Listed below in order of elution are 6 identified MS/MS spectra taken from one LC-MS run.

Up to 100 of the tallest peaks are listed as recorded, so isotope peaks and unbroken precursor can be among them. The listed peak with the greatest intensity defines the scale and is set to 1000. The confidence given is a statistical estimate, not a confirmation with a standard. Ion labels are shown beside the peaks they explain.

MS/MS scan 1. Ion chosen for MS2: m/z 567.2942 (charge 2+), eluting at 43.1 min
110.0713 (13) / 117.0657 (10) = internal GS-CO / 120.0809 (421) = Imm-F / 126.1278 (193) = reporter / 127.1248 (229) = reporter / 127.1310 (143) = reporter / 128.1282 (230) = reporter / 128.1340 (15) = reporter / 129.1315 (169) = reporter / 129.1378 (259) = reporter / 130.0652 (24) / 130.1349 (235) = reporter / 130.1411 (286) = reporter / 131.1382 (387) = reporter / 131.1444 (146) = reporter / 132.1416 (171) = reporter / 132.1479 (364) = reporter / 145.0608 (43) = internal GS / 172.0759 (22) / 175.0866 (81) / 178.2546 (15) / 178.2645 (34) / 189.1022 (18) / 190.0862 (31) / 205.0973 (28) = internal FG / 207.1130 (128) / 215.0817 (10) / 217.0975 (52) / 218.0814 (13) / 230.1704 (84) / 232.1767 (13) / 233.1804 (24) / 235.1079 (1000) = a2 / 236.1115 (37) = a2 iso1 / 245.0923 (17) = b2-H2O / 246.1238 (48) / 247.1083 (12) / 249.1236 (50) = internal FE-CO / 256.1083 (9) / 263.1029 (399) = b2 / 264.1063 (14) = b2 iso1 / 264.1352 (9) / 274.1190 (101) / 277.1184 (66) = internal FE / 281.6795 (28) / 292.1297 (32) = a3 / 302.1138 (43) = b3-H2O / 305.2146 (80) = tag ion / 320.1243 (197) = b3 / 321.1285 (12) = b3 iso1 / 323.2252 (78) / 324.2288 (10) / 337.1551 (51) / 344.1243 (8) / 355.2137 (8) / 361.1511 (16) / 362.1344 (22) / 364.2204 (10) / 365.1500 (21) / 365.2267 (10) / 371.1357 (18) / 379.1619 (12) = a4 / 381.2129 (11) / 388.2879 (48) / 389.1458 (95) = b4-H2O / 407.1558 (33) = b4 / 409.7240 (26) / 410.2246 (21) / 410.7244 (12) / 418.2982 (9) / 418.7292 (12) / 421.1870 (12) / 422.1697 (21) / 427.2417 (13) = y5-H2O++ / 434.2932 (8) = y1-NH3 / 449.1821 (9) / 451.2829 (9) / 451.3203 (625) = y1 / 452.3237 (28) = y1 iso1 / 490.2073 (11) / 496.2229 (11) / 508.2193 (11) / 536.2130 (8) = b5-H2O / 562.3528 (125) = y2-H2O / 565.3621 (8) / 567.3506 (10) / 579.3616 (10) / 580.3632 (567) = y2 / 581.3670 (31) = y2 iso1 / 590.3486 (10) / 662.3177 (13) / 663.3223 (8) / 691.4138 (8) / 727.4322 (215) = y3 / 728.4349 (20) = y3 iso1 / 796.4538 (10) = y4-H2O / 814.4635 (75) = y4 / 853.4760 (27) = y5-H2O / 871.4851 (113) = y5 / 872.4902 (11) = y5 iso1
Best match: DFGSFEK[+304.2071]
Match probability: 98%
Molecular formula: C46[13C]7H77N9[15N]2O16
Backbone bonds with an ion: 5 of 6
Protein match: Superoxide dismutase [Mn], mitochondrial (Sod2, P09671)
Position in protein: 124-130
Measured neutral mass: 1132.574 Da

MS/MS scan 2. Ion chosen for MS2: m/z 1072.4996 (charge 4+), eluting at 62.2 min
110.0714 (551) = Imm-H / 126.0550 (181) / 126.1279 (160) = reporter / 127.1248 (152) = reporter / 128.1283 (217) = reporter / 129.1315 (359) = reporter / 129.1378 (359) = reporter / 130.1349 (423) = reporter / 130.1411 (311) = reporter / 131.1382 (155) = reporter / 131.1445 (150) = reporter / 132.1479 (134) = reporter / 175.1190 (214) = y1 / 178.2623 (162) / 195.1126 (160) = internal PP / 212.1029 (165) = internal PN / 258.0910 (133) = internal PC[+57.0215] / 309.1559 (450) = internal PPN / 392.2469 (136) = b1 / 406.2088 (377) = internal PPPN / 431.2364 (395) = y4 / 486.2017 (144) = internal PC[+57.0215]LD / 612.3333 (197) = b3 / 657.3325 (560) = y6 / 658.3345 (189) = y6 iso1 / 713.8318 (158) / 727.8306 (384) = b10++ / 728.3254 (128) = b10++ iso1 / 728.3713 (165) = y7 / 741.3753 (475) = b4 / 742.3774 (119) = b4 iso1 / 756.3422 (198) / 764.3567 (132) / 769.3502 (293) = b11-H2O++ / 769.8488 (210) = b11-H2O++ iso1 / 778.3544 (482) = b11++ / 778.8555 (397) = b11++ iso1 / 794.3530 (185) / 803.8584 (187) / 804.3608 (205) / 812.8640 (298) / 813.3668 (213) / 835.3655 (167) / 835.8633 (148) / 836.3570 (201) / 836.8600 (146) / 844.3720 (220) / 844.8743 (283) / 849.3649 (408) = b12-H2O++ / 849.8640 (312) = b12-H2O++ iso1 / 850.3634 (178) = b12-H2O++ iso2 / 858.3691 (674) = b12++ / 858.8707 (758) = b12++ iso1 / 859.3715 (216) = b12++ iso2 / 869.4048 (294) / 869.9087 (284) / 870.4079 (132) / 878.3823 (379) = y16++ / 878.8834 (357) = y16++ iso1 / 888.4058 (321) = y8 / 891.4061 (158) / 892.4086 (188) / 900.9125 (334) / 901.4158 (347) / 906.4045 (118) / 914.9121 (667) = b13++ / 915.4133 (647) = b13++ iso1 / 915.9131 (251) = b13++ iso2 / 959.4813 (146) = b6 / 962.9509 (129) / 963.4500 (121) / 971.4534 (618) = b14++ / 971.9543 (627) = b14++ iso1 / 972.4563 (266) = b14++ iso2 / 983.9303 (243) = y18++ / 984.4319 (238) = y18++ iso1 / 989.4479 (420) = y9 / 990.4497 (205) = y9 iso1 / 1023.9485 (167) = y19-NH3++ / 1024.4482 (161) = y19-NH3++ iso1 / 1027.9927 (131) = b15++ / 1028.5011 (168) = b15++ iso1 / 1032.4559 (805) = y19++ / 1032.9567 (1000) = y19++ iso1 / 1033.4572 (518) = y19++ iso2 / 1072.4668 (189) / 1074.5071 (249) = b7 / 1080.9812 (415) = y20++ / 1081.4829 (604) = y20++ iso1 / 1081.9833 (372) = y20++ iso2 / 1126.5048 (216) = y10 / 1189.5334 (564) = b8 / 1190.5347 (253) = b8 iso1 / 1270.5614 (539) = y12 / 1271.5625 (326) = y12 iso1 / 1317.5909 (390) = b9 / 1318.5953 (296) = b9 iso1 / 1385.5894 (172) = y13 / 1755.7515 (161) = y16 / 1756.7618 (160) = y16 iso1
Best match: [+304.2071]-SGYEFADDQHTC[+57.0215]ILIAPPPNPC[+57.0215]LDGSHTC[+57.0215]APEGQAR as its M+1 isotope
Match probability: 99%
Molecular formula: C176[13C]7H278N50[15N]2O61S3
Backbone bonds with an ion: 26 of 35
Measured neutral mass: 4285.969 Da (M+1 peak)

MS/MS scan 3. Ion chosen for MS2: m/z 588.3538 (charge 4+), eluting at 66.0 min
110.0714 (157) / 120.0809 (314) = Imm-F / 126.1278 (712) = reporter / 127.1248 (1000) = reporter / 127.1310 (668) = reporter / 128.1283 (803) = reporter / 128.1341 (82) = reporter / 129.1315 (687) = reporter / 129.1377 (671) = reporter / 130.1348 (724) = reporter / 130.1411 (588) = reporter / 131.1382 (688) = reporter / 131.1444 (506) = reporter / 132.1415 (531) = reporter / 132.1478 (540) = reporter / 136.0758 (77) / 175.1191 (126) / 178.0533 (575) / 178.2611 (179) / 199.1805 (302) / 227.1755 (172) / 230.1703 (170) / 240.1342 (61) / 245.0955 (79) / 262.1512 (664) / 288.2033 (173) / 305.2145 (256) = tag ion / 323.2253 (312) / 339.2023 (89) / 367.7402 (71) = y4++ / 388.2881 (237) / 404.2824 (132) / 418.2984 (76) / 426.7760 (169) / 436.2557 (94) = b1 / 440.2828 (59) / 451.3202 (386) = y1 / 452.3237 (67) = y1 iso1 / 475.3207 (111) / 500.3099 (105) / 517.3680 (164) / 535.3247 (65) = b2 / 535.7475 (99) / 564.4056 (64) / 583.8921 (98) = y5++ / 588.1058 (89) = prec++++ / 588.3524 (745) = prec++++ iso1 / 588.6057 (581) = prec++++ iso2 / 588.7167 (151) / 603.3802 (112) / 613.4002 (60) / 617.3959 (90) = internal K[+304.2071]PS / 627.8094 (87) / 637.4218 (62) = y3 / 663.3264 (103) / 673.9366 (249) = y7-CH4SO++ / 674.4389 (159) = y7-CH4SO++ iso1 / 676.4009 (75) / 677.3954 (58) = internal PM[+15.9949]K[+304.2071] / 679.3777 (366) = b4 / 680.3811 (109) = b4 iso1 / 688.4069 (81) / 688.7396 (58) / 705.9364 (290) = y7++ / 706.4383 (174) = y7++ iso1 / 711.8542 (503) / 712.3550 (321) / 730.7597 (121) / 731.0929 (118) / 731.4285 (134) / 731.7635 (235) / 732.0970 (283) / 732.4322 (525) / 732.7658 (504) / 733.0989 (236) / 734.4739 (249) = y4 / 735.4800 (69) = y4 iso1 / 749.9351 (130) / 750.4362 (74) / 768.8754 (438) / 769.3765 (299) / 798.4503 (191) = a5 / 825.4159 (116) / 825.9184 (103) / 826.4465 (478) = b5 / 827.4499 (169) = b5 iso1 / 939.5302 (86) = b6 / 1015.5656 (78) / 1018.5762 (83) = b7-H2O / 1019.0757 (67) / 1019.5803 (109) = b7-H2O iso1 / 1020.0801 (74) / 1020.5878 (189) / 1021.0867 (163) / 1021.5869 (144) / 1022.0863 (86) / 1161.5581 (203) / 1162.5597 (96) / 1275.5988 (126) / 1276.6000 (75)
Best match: [+304.2071]-MVSGFIPM[+15.9949]K[+304.2071]PSVK[+304.2071] as its M+1 isotope
Match probability: 90%
Other candidates: [+304.2071]-MVSGFIP[+15.9949]MK[+304.2071]PSVK[+304.2071] as its M+1 isotope (prob. 10%)
Molecular formula: C89[13C]21H184N18[15N]6O26S2
Backbone bonds with an ion: 9 of 12
Protein match: Pregnancy zone protein (Pzp, Q61838)
Position in protein: 1404-1416
Measured neutral mass: 2349.386 Da (M+1 peak)

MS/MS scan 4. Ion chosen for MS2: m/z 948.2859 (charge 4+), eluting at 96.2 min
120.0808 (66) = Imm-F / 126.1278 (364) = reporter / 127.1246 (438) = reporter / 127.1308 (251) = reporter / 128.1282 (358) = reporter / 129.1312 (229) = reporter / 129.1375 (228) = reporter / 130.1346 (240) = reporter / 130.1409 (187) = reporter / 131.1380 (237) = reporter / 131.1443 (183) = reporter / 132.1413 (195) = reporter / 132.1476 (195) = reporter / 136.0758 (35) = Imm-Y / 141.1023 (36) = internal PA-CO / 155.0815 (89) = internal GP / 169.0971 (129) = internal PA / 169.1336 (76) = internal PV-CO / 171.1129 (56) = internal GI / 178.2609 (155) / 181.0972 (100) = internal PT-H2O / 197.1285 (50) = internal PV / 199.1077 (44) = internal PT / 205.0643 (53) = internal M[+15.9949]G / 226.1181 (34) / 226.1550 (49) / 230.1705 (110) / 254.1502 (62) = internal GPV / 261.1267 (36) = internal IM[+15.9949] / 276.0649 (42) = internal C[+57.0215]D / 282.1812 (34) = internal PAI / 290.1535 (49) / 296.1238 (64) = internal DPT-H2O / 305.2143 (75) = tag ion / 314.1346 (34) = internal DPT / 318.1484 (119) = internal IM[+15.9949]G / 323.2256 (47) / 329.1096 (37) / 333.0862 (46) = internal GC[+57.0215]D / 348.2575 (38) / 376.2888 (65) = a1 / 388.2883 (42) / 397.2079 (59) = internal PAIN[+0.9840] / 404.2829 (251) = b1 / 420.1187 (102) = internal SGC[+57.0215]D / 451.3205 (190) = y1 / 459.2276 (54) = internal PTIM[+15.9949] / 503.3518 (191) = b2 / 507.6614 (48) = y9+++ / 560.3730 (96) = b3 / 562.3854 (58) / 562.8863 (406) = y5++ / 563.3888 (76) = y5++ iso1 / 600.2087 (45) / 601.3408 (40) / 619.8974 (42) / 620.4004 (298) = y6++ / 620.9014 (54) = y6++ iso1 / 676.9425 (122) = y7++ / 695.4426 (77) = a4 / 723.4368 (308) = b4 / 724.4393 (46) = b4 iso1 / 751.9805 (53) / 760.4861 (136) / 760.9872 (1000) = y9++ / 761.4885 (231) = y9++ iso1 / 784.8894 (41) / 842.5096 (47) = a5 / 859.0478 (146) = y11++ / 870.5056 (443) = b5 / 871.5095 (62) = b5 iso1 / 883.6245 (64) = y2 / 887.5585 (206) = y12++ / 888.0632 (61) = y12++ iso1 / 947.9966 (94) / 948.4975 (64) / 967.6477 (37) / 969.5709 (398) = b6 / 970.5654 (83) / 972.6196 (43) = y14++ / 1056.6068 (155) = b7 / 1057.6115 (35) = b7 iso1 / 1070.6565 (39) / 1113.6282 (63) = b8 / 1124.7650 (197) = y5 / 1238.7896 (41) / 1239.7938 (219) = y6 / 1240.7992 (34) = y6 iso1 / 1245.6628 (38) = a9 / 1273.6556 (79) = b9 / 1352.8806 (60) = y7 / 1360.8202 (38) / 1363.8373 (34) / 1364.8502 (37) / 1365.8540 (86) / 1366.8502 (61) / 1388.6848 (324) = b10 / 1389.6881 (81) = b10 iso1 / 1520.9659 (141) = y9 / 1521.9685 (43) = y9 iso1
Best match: [+304.2071]-VVGYFVSGC[+57.0215]DPTIM[+15.9949]GIGPVPAIN[+0.9840]GALK[+304.2071]K[+304.2071]
Match probability: 98%
Molecular formula: C154[13C]21H284N34[15N]6O47S2
Backbone bonds with an ion: 19 of 27
Protein match: 3-ketoacyl-CoA thiolase, mitochondrial (Acaa2, Q8BWT1)
Position in protein: 279-306
Measured neutral mass: 3789.114 Da

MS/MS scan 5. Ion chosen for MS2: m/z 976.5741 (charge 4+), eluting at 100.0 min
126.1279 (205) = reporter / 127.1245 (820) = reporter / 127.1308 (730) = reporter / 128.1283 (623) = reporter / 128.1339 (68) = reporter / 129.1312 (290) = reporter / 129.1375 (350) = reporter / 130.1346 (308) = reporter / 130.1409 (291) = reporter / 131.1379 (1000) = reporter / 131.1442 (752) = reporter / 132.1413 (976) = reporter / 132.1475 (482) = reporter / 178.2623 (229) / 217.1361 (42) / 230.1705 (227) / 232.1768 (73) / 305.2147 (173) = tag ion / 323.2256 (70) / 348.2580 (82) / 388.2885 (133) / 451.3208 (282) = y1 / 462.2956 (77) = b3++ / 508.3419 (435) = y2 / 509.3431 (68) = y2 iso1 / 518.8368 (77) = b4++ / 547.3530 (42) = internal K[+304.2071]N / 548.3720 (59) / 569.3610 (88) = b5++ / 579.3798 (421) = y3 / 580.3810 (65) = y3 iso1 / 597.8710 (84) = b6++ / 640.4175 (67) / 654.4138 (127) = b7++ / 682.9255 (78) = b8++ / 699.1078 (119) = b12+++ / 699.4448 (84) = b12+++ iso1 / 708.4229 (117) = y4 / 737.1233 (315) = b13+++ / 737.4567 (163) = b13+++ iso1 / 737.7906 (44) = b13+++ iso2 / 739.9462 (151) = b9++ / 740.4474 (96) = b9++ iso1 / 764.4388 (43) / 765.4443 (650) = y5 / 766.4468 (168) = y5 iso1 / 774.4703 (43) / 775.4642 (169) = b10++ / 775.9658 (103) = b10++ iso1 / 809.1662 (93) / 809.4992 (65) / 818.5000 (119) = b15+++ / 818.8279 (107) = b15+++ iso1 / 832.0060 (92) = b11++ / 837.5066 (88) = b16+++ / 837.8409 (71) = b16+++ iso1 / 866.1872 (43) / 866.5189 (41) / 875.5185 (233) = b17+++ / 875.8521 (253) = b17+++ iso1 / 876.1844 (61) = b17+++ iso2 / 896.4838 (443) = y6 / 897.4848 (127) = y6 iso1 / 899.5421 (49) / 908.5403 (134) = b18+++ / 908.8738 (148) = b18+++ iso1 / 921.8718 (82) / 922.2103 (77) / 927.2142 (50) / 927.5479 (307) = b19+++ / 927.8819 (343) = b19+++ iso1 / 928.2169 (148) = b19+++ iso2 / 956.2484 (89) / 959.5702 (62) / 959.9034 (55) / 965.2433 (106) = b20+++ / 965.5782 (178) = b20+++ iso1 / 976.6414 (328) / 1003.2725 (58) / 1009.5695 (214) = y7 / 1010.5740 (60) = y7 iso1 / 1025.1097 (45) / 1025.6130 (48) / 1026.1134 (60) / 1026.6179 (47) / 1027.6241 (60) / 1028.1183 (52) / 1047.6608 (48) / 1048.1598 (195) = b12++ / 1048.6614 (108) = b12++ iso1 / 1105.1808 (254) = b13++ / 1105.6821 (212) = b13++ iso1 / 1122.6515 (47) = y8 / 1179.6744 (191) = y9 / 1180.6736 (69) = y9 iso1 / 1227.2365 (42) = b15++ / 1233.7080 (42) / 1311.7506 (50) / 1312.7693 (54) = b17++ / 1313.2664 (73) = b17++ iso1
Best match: [+304.2071]-GK[+304.2071]ELTGLGNALK[+304.2071]NPFGNVGLLMGEAGK[+304.2071] as its M+1 isotope
Match probability: 99%
Molecular formula: C150[13C]28H297N37[15N]8O48S
Backbone bonds with an ion: 23 of 26
Protein match: Very long-chain specific acyl-CoA dehydrogenase, mitochondrial (Acadvl, P50544)
Position in protein: 482-508
Measured neutral mass: 3902.267 Da (M+1 peak)

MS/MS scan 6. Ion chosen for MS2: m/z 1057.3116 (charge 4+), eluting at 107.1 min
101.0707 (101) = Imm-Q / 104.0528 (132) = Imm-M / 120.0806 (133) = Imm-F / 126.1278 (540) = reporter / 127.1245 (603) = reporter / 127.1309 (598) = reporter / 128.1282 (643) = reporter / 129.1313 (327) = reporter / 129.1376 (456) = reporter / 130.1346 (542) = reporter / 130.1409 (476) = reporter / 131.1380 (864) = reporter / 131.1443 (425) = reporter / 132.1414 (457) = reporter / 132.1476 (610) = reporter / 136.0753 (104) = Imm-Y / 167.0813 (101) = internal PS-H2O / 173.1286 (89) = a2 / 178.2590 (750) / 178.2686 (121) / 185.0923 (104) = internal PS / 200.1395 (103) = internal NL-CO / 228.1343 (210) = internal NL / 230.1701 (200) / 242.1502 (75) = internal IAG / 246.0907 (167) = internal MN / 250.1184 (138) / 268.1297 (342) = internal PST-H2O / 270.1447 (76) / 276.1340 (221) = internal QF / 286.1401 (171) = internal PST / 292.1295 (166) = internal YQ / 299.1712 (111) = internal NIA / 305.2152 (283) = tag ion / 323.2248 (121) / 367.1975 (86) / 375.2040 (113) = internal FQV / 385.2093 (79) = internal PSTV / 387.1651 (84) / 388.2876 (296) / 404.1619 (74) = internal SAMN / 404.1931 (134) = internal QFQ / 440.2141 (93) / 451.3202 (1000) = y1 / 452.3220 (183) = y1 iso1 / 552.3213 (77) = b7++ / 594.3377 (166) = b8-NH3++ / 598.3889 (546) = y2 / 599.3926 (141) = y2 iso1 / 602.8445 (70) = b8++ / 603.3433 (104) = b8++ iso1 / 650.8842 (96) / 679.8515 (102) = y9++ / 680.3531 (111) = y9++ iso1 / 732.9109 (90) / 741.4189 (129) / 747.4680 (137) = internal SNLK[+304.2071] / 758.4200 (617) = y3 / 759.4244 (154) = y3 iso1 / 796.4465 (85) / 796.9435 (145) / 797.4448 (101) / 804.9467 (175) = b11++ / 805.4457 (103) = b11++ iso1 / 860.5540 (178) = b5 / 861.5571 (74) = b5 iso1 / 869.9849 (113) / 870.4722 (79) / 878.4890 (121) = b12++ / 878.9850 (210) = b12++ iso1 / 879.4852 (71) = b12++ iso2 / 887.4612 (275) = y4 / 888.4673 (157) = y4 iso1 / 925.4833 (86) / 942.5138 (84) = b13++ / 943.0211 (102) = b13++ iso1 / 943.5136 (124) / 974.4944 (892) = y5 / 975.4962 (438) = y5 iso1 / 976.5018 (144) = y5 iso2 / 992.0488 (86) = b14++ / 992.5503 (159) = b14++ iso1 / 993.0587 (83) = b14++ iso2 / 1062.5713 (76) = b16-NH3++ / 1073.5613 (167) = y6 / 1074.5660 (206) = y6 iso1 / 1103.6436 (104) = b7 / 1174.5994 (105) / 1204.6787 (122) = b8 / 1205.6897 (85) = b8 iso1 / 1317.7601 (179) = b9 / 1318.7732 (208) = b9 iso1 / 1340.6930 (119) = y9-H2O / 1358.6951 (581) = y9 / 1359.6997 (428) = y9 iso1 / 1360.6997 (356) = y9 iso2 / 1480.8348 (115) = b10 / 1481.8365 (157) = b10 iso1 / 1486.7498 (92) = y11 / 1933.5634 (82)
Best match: ISNLK[+304.2071]ENTLYQFQVSAMNIAGLGAPSTVSEC[+57.0215]FK[+304.2071]
Match probability: 98%
Molecular formula: C175[13C]14H303N43[15N]4O57S2
Backbone bonds with an ion: 17 of 32
Protein match: Myomesin-1 (Myom1, Q62234)
Position in protein: 980-1012
Measured neutral mass: 4225.217 Da

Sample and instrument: The sample comes from Mus musculus. Sample details: material: heart. Protein cleavage by trypsin. Fragmentation was carried out by HCD, with Orbitrap Fusion Lumos as the instrument.